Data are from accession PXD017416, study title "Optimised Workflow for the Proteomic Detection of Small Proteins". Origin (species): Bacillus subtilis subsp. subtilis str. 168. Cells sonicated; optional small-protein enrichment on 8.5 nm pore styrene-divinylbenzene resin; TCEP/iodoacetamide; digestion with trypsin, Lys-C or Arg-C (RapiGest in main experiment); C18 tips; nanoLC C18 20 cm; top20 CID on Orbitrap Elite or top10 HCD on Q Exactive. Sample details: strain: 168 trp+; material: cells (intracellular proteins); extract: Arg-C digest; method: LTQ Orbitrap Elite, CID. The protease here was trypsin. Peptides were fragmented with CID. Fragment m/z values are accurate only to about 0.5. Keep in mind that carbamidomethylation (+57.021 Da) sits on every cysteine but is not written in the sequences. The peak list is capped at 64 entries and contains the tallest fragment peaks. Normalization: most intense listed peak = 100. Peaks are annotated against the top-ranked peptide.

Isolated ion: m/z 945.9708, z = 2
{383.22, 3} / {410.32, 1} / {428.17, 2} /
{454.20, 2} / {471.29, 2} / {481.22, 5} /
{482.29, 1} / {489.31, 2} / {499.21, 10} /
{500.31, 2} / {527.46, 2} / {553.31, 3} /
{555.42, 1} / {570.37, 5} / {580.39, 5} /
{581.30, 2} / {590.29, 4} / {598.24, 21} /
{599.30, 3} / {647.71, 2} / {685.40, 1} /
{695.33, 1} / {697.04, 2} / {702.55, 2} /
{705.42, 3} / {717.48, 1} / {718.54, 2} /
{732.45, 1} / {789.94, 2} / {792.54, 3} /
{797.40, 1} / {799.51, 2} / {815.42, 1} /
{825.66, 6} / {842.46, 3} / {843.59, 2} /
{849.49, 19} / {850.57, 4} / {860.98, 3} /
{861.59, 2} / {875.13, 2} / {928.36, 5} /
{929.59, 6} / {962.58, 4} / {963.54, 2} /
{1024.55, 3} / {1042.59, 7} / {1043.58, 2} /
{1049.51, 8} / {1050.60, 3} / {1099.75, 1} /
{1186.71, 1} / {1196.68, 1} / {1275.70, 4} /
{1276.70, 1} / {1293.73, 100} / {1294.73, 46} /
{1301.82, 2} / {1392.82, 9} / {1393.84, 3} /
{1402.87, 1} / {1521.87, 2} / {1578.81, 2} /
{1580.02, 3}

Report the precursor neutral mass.
Subtract 1.00728 from the m/z and multiply the result by 2: 1889.927 Da.

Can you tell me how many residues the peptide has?
20 residues in total.

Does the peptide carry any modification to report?
The answer is no.

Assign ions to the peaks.
590.29 = y6; 705.42 = y7; 792.54 = y8; 849.49 = y9; 962.58 = y10; 1049.51 = y11; 1293.73 = y13; 1392.82 = y14; 697.04 = y14^2; 825.66 = y17^2; 860.98 = y18^2; 499.21 = b6; 598.24 = b7; 842.46 = b9; 929.59 = b10; 1042.59 = b11; 1301.82 = b14; 1275.70 = y13-H2O; 481.22 = b6-H2O; 580.39 = b7-H2O; 1024.55 = b11-H2O; 570.37 = a7; 482.29 = b6-H2O M+1; 500.31 = b6 M+1; 581.30 = b7-H2O M+1; 599.30 = b7 M+1; 843.59 = b9 M+1; 850.57 = y9 M+1; 963.54 = y10 M+1; 1043.58 = b11 M+1; 1050.60 = y11 M+1; 1294.73 = y13 M+1; 1393.84 = y14 M+1

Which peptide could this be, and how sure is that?
* AVAAGEVPFSLGSDTGGSIR (confidence 0.90)

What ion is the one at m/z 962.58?
m/z 962.58, ion y10, the last 10 residues (LGSDTGGSIR), charge 1+.

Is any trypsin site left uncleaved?
Zero.